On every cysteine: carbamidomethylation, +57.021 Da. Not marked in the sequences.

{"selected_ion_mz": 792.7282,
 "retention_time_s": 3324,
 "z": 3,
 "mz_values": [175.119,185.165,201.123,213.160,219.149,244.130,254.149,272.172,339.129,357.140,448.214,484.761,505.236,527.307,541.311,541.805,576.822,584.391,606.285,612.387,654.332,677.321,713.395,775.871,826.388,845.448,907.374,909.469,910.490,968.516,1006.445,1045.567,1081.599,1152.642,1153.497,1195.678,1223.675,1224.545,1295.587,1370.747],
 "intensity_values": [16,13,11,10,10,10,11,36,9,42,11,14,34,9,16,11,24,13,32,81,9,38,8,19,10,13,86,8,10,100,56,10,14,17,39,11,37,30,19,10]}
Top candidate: RTLAGLPGSDIAAFVDDATGGSRE (prob. 90%)
Modifications: none | Formula: C100H162N30O37 | Monoisotopic mass: 2375.1717 Da | Precursor error: -3.8 ppm | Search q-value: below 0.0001 | Source protein: CinA-like protein (FRAAL5732, Q0RDV2) | Protein positions: 414-437 | Precursor neutral mass: 2375.163 Da | Stretches of unproven order: R1-L6, P7-D10, G21-E24
Labelled peaks:
mz,ion
357.140,PGSD internal
448.214,y4
484.761,b10++
505.236,y5
576.822,b12++
584.391,a6
606.285,y6
612.387,b6
677.321,y7
907.374,y9
968.516,b10
1006.445,y10
1081.599,b11
1152.642,b12
1195.678,a13
1223.675,b13
1224.545,y12
1295.587,y13
1370.747,b14

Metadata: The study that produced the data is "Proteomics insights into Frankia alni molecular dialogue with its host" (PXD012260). The origin of the sample is Frankia alni ACN14a. Sample conditions: strain: ACN14a. The sample was digested using trypsin. Which instrument? Q Exactive.